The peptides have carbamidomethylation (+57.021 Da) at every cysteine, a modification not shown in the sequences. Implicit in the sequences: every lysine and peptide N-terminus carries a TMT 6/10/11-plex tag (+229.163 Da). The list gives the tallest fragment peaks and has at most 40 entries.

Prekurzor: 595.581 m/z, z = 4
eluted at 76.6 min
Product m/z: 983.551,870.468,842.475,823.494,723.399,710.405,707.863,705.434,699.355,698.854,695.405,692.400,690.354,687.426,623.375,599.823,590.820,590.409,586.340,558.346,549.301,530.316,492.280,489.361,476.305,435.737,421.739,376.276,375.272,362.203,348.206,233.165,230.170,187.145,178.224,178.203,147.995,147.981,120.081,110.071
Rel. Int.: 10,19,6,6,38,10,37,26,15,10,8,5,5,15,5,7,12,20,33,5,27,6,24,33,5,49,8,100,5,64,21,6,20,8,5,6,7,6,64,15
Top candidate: LNEHFLNTTDFLDTIK
Confidence: confident
Alternatives: nothing close
Modifications: only the fixed ones | Elemental formula: C103[13C]8H173N23[15N]2O32 | Backbone bonds with an ion: 11 of 15 | From protein: Isocitrate dehydrogenase [NADP], mitochondrial (Idh2, P54071) | Precursor neutral mass: 2378.295 Da | Order not shown by the fragments: L1-E3, T9-D10, F11-L12
Fragment matches: 110.071 (immonium H), 120.081 (immonium F), 230.170 (cleaved tag), 362.203 (b4 2+), 376.276 (y1), 435.737 (b5 2+), 489.361 (y2), 492.280 (b6 2+), 549.301 (b7 2+), 558.346 (a3), 586.340 (b3), 590.409 (y3), 590.820 (b8-H2O 2+), 599.823 (b8 2+), 687.426 (y4-H2O), 695.405 (a4), 698.854 (b10-H2O 2+), 699.355 (b10-NH3 2+), 705.434 (y4), 707.863 (b10 2+), 723.399 (b4), 842.475 (a5), 870.468 (b5), 983.551 (b6)

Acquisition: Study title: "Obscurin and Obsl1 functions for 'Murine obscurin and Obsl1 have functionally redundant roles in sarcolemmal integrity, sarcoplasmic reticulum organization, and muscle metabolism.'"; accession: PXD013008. This one is from Mus musculus. Experimental condition: run type: fraction series; material: soleus muscle. The peptides result from digestion with trypsin. Instrument: LTQ Orbitrap Elite; fragmentation: HCD.